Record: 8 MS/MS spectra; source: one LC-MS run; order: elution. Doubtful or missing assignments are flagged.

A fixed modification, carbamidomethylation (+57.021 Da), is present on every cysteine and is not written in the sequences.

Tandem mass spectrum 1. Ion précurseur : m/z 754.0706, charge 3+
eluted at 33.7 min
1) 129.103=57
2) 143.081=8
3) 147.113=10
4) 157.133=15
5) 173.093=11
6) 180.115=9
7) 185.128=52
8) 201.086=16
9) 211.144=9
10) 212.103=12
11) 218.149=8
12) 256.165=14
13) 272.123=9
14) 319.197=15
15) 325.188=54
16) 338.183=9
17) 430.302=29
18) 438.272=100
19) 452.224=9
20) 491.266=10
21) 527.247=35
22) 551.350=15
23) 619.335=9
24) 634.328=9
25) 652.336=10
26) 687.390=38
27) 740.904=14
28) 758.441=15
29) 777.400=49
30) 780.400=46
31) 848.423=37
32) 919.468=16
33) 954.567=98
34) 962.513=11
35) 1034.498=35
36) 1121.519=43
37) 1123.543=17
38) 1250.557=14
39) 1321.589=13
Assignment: ISHNSLQPN[Deamidated]GEKPVAPSAITAK
Confidence in the match: highly likely
Other possibilities: none close
Error: +1.8 ppm
Bond coverage: 10 of 21
Protein match: Oxidoreductase, FMN-binding (BruAb2_0331, Q579C2)
Order not shown by the fragments: I1-H3, S5-L6, P8-K12, P13-V14, P16-I19
Peak annotations:
1) 129.103=57 <y1-H2O>
2) 143.081=8 <n/a>
3) 147.113=10 <y1>
4) 157.133=15 <n/a>
5) 173.093=11 <n/a>
6) 180.115=9 <n/a>
7) 185.128=52 <n/a>
8) 201.086=16 <n/a>
9) 211.144=9 <n/a>
10) 212.103=12 <n/a>
11) 218.149=8 <y2>
12) 256.165=14 <n/a>
13) 272.123=9 <n/a>
14) 319.197=15 <y3>
15) 325.188=54 <n/a>
16) 338.183=9 <b3>
17) 430.302=29 <n/a>
18) 438.272=100 <n/a>
19) 452.224=9 <b4>
20) 491.266=10 <n/a>
21) 527.247=35 <int PN[Deamidated]GEK>
22) 551.350=15 <n/a>
23) 619.335=9 <n/a>
24) 634.328=9 <b6-H2O>
25) 652.336=10 <b6>
26) 687.390=38 <y7>
27) 740.904=14 <y15 2+>
28) 758.441=15 <y8>
29) 777.400=49 <n/a>
30) 780.400=46 <b7>
31) 848.423=37 <n/a>
32) 919.468=16 <n/a>
33) 954.567=98 <y10>
34) 962.513=11 <b19-H2O 2+>
35) 1034.498=35 <n/a>
36) 1121.519=43 <n/a>
37) 1123.543=17 <n/a>
38) 1250.557=14 <n/a>
39) 1321.589=13 <n/a>

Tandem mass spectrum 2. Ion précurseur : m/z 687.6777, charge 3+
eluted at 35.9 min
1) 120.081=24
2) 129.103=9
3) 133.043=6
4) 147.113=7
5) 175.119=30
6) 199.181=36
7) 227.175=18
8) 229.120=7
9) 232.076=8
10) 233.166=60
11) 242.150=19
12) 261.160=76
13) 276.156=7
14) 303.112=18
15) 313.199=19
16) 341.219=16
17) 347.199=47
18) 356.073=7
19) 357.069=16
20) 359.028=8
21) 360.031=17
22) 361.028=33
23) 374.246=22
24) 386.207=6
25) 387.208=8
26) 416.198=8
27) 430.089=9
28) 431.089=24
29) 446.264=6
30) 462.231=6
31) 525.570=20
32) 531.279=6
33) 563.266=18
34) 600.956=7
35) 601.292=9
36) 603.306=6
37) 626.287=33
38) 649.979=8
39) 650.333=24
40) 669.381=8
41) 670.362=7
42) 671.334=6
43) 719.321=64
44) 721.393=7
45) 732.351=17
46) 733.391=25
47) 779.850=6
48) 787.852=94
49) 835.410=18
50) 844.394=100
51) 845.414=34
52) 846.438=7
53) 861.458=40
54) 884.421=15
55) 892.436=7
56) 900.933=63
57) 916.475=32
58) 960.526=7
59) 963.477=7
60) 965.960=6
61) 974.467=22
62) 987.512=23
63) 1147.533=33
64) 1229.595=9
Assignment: IFILHADHEQNASTSTVR + a sodium ion in place of a proton (+21.982 Da) (site open)
Confidence in the match: highly likely
Other possibilities: none close
Protein match: Citrate synthase (gltA, Q57CZ1)
Peak annotations:
1) 120.081=24 <F immonium>
2) 129.103=9 <n/a>
3) 133.043=6 <n/a>
4) 147.113=7 <n/a>
5) 175.119=30 <y1>
6) 199.181=36 <int IL-CO>
7) 227.175=18 <int IL>
8) 229.120=7 <n/a>
9) 232.076=8 <n/a>
10) 233.166=60 <a2>
11) 242.150=19 <n/a>
12) 261.160=76 <b2>
13) 276.156=7 <n/a>
14) 303.112=18 <n/a>
15) 313.199=19 <n/a>
16) 341.219=16 <n/a>
17) 347.199=47 <n/a>
18) 356.073=7 <n/a>
19) 357.069=16 <n/a>
20) 359.028=8 <n/a>
21) 360.031=17 <n/a>
22) 361.028=33 <n/a>
23) 374.246=22 <b3>
24) 386.207=6 <n/a>
25) 387.208=8 <n/a>
26) 416.198=8 <n/a>
27) 430.089=9 <n/a>
28) 431.089=24 <n/a>
29) 446.264=6 <n/a>
30) 462.231=6 <n/a>
31) 525.570=20 <n/a>
32) 531.279=6 <n/a>
33) 563.266=18 <y15 3+>
34) 600.956=7 <y16 3+>
35) 601.292=9 <y16 3+ iso1>
36) 603.306=6 <n/a>
37) 626.287=33 <y11 2+>
38) 649.979=8 <y17 3+>
39) 650.333=24 <n/a>
40) 669.381=8 <n/a>
41) 670.362=7 <n/a>
42) 671.334=6 <n/a>
43) 719.321=64 <y13 2+>
44) 721.393=7 <y7>
45) 732.351=17 <n/a>
46) 733.391=25 <n/a>
47) 779.850=6 <n/a>
48) 787.852=94 <y14 2+>
49) 835.410=18 <n/a>
50) 844.394=100 <y15 2+>
51) 845.414=34 <n/a>
52) 846.438=7 <n/a>
53) 861.458=40 <n/a>
54) 884.421=15 <n/a>
55) 892.436=7 <n/a>
56) 900.933=63 <y16 2+>
57) 916.475=32 <n/a>
58) 960.526=7 <n/a>
59) 963.477=7 <y9>
60) 965.960=6 <y17-NH3 2+>
61) 974.467=22 <y17 2+>
62) 987.512=23 <n/a>
63) 1147.533=33 <n/a>
64) 1229.595=9 <n/a>

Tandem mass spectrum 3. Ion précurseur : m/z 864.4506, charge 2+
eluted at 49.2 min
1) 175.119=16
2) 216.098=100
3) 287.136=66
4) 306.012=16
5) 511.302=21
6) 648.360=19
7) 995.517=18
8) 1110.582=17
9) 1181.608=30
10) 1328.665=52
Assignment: NTALFADYIAHHGVAK
Confidence in the match: highly likely
Other possibilities: none close
Error: +4.4 ppm
Bond coverage: 7 of 15
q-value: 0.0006
Protein match: Iron compound ABC transporter, periplasmic iron compound-binding protein, hypothetical (BruAb2_0530, Q578I6)
Order not shown by the fragments: N1-T2, D7-A10, H12-K16
Peak annotations:
1) 175.119=16 <n/a>
2) 216.098=100 <b2>
3) 287.136=66 <b3>
4) 306.012=16 <n/a>
5) 511.302=21 <y5>
6) 648.360=19 <y6>
7) 995.517=18 <n/a>
8) 1110.582=17 <y10>
9) 1181.608=30 <y11>
10) 1328.665=52 <y12>

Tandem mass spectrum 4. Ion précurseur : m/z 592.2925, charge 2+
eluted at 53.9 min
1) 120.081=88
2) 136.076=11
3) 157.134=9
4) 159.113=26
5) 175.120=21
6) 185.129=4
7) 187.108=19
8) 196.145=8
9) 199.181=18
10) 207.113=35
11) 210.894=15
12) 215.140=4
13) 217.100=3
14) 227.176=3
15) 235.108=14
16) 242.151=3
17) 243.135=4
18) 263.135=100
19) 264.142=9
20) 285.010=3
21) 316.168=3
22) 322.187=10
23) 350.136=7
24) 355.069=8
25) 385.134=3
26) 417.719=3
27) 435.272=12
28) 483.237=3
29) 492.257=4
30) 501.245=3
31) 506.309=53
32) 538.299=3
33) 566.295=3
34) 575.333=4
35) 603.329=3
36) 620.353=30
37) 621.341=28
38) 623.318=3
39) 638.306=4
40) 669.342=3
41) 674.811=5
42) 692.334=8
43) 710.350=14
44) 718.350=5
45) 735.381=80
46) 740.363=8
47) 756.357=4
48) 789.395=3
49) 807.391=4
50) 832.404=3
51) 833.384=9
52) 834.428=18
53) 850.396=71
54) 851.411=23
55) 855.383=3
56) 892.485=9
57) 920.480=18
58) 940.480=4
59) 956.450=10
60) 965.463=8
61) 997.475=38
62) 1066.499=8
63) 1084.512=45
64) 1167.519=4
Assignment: VSFDN[Deamidated]NALFR
Confidence in the match: about even
Other possibilities: VSFDNN[Deamidated]ALFR (about even)
Protein match: Succinate--CoA ligase [ADP-forming] subunit beta (sucC, Q57AX2)
Peak annotations for the first candidate:
1) 120.081=88 <F immonium>
2) 136.076=11 <n/a>
3) 157.134=9 <int AL-CO>
4) 159.113=26 <a2>
5) 175.120=21 <y1>
6) 185.129=4 <int AL>
7) 187.108=19 <b2>
8) 196.145=8 <n/a>
9) 199.181=18 <n/a>
10) 207.113=35 <int SF-CO>
11) 210.894=15 <n/a>
12) 215.140=4 <n/a>
13) 217.100=3 <n/a>
14) 227.176=3 <n/a>
15) 235.108=14 <int SF>
16) 242.151=3 <n/a>
17) 243.135=4 <n/a>
18) 263.135=100 <n/a>
19) 264.142=9 <n/a>
20) 285.010=3 <n/a>
21) 316.168=3 <b3-H2O>
22) 322.187=10 <y2>
23) 350.136=7 <int SFD>
24) 355.069=8 <n/a>
25) 385.134=3 <n/a>
26) 417.719=3 <n/a>
27) 435.272=12 <y3>
28) 483.237=3 <n/a>
29) 492.257=4 <n/a>
30) 501.245=3 <n/a>
31) 506.309=53 <y4>
32) 538.299=3 <n/a>
33) 566.295=3 <n/a>
34) 575.333=4 <n/a>
35) 603.329=3 <y5-NH3>
36) 620.353=30 <y5>
37) 621.341=28 <n/a>
38) 623.318=3 <n/a>
39) 638.306=4 <n/a>
40) 669.342=3 <n/a>
41) 674.811=5 <n/a>
42) 692.334=8 <n/a>
43) 710.350=14 <n/a>
44) 718.350=5 <y6-NH3>
45) 735.381=80 <y6>
46) 740.363=8 <n/a>
47) 756.357=4 <n/a>
48) 789.395=3 <n/a>
49) 807.391=4 <n/a>
50) 832.404=3 <y7-H2O>
51) 833.384=9 <y7-NH3>
52) 834.428=18 <n/a>
53) 850.396=71 <n/a>
54) 851.411=23 <n/a>
55) 855.383=3 <n/a>
56) 892.485=9 <n/a>
57) 920.480=18 <n/a>
58) 940.480=4 <n/a>
59) 956.450=10 <n/a>
60) 965.463=8 <n/a>
61) 997.475=38 <y8>
62) 1066.499=8 <y9-H2O>
63) 1084.512=45 <y9>
64) 1167.519=4 <n/a>

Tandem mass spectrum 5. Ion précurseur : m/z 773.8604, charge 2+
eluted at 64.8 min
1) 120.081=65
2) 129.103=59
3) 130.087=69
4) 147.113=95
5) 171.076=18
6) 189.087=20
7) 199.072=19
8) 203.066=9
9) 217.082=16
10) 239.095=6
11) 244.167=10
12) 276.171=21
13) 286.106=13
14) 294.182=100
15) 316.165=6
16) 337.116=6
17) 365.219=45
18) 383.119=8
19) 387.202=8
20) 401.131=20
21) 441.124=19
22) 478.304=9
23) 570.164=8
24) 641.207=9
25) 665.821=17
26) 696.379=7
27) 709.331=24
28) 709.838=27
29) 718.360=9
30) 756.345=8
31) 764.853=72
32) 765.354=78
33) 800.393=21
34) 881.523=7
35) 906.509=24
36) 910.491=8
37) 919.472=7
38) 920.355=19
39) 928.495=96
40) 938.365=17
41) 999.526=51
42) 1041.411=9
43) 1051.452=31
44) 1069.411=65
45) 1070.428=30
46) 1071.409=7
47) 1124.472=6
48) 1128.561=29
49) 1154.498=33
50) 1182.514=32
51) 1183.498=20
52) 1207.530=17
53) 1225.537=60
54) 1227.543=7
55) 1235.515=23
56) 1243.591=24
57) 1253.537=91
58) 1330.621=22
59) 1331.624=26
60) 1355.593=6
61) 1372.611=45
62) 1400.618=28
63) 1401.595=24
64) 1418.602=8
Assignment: ESSDEAPLSMLAFK plus a sodium ion in place of a proton (+21.982 Da), site not determined
Confidence in the match: highly likely
Other possibilities: none close
Protein match: Elongation factor G (fusA, Q57CQ5)
Peak annotations:
1) 120.081=65 <F immonium>
2) 129.103=59 <y1-H2O>
3) 130.087=69 <y1-NH3>
4) 147.113=95 <y1>
5) 171.076=18 <n/a>
6) 189.087=20 <a2>
7) 199.072=19 <b2-H2O>
8) 203.066=9 <int SD>
9) 217.082=16 <b2>
10) 239.095=6 <n/a>
11) 244.167=10 <n/a>
12) 276.171=21 <y2-H2O>
13) 286.106=13 <b3-H2O>
14) 294.182=100 <y2>
15) 316.165=6 <n/a>
16) 337.116=6 <n/a>
17) 365.219=45 <y3>
18) 383.119=8 <n/a>
19) 387.202=8 <n/a>
20) 401.131=20 <b4-H2O>
21) 441.124=19 <int SSDE[Cation:Na]>
22) 478.304=9 <y4>
23) 570.164=8 <b5>
24) 641.207=9 <b6>
25) 665.821=17 <y12 2+>
26) 696.379=7 <y6>
27) 709.331=24 <y13 2+>
28) 709.838=27 <y13 2+ iso1>
29) 718.360=9 <n/a>
30) 756.345=8 <n/a>
31) 764.853=72 <p-H2O 2+>
32) 765.354=78 <p-NH3 2+>
33) 800.393=21 <n/a>
34) 881.523=7 <n/a>
35) 906.509=24 <y8>
36) 910.491=8 <n/a>
37) 919.472=7 <n/a>
38) 920.355=19 <b9-H2O>
39) 928.495=96 <n/a>
40) 938.365=17 <b9>
41) 999.526=51 <n/a>
42) 1041.411=9 <a10>
43) 1051.452=31 <n/a>
44) 1069.411=65 <b10>
45) 1070.428=30 <n/a>
46) 1071.409=7 <n/a>
47) 1124.472=6 <n/a>
48) 1128.561=29 <y10>
49) 1154.498=33 <a11>
50) 1182.514=32 <b11>
51) 1183.498=20 <n/a>
52) 1207.530=17 <n/a>
53) 1225.537=60 <a12>
54) 1227.543=7 <n/a>
55) 1235.515=23 <b12-H2O>
56) 1243.591=24 <y11>
57) 1253.537=91 <b12>
58) 1330.621=22 <y12>
59) 1331.624=26 <y12 iso1>
60) 1355.593=6 <n/a>
61) 1372.611=45 <a13>
62) 1400.618=28 <b13>
63) 1401.595=24 <n/a>
64) 1418.602=8 <n/a>

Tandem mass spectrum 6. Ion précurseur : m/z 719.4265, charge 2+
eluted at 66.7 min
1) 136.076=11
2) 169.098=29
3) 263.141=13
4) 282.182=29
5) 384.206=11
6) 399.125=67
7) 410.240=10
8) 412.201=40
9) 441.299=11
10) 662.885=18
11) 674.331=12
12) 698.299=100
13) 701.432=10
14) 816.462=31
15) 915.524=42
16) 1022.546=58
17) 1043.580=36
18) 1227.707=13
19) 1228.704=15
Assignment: IPALQVN[Deamidated]NLLSVR
Confidence in the match: highly likely
Other possibilities: IPALQVNN[Deamidated]LLSVR (less likely)
Error: +2.3 ppm
Bond coverage: 7 of 12
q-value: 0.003
Protein match: Transcriptional regulator, LysR family (BruAb1_1491, Q57C15)
Order not shown by the fragments: N8-R13
Peak annotations for the first candidate:
1) 136.076=11 <n/a>
2) 169.098=29 <n/a>
3) 263.141=13 <n/a>
4) 282.182=29 <b3>
5) 384.206=11 <n/a>
6) 399.125=67 <n/a>
7) 410.240=10 <int PALQ>
8) 412.201=40 <n/a>
9) 441.299=11 <n/a>
10) 662.885=18 <y12 2+>
11) 674.331=12 <n/a>
12) 698.299=100 <n/a>
13) 701.432=10 <y6>
14) 816.462=31 <y7>
15) 915.524=42 <y8>
16) 1022.546=58 <n/a>
17) 1043.580=36 <y9>
18) 1227.707=13 <y11>
19) 1228.704=15 <y11 iso1>

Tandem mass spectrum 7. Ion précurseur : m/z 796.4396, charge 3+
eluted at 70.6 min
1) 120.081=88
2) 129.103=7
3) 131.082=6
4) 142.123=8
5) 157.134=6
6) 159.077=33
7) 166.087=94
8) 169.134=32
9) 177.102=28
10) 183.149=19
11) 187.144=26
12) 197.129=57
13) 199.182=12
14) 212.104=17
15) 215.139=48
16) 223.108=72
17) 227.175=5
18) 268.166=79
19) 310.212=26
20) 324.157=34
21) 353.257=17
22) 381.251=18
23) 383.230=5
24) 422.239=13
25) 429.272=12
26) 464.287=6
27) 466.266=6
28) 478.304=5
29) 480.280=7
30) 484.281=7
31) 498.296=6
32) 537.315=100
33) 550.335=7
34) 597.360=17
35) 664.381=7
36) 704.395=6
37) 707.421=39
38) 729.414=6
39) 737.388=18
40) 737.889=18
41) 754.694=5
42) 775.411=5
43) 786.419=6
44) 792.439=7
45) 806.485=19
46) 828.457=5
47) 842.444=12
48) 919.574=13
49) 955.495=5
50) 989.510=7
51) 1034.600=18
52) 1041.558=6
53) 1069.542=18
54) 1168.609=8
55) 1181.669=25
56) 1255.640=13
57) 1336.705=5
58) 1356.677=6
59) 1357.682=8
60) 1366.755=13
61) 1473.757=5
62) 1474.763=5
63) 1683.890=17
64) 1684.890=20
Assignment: LTLTSVNYQNKPNPIPVALTGF
Confidence in the match: highly likely
Other possibilities: none close
Error: +3.1 ppm
Bond coverage: 8 of 21
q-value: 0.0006
Protein match: Invasion associated locus B family protein (BruAb2_0649, Q577X4)
Order not shown by the fragments: L1-T2, L3-T4, S5-N7, Y8-N13, P14-I15, P16-L19
Peak annotations:
1) 120.081=88 <F immonium>
2) 129.103=7 <n/a>
3) 131.082=6 <int TG-CO>
4) 142.123=8 <n/a>
5) 157.134=6 <n/a>
6) 159.077=33 <int TG>
7) 166.087=94 <y1>
8) 169.134=32 <n/a>
9) 177.102=28 <n/a>
10) 183.149=19 <n/a>
11) 187.144=26 <a2>
12) 197.129=57 <b2-H2O>
13) 199.182=12 <n/a>
14) 212.104=17 <int PN>
15) 215.139=48 <b2>
16) 223.108=72 <y2>
17) 227.175=5 <n/a>
18) 268.166=79 <int PVA>
19) 310.212=26 <b3-H2O>
20) 324.157=34 <y3>
21) 353.257=17 <n/a>
22) 381.251=18 <int IPVA>
23) 383.230=5 <n/a>
24) 422.239=13 <int PNPI>
25) 429.272=12 <b4>
26) 464.287=6 <n/a>
27) 466.266=6 <n/a>
28) 478.304=5 <int PIPVA>
29) 480.280=7 <n/a>
30) 484.281=7 <n/a>
31) 498.296=6 <b5-H2O>
32) 537.315=100 <n/a>
33) 550.335=7 <n/a>
34) 597.360=17 <b6-H2O>
35) 664.381=7 <n/a>
36) 704.395=6 <y7>
37) 707.421=39 <n/a>
38) 729.414=6 <b7>
39) 737.388=18 <b13 2+>
40) 737.889=18 <b13 2+ iso1>
41) 754.694=5 <n/a>
42) 775.411=5 <n/a>
43) 786.419=6 <n/a>
44) 792.439=7 <n/a>
45) 806.485=19 <n/a>
46) 828.457=5 <n/a>
47) 842.444=12 <b15 2+>
48) 919.574=13 <n/a>
49) 955.495=5 <n/a>
50) 989.510=7 <n/a>
51) 1034.600=18 <n/a>
52) 1041.558=6 <n/a>
53) 1069.542=18 <n/a>
54) 1168.609=8 <n/a>
55) 1181.669=25 <n/a>
56) 1255.640=13 <n/a>
57) 1336.705=5 <n/a>
58) 1356.677=6 <n/a>
59) 1357.682=8 <n/a>
60) 1366.755=13 <n/a>
61) 1473.757=5 <b13>
62) 1474.763=5 <b13 iso1>
63) 1683.890=17 <b15>
64) 1684.890=20 <b15 iso1>

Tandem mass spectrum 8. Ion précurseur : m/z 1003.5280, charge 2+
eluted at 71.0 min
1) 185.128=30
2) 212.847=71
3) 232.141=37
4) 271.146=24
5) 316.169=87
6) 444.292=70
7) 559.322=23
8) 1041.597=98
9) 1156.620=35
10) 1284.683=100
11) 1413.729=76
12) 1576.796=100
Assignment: IAMIYEGAN[Deamidated]GIQALDLVGR with an M+1 precursor
Confidence in the match: highly likely
Other possibilities: none close
Bond coverage: 10 of 18
Protein match: 3-methylmercaptopropionyl-CoA dehydrogenase (BruAb2_0437, Q578S3)
Order not shown by the fragments: I1-A2, G7-A8, G10-L14, L16-V17, G18-R19
Peak annotations:
1) 185.128=30 <b2>
2) 212.847=71 <n/a>
3) 232.141=37 <y2>
4) 271.146=24 <n/a>
5) 316.169=87 <b3>
6) 444.292=70 <y4>
7) 559.322=23 <y5>
8) 1041.597=98 <y10>
9) 1156.620=35 <y11>
10) 1284.683=100 <y13>
11) 1413.729=76 <y14>
12) 1576.796=100 <y15>

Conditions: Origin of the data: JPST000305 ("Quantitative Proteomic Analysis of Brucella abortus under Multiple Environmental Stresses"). Material from Brucella abortus was analysed. Proteins were subjected to digestion with trypsin. The instrument in this experiment was Q Exactive.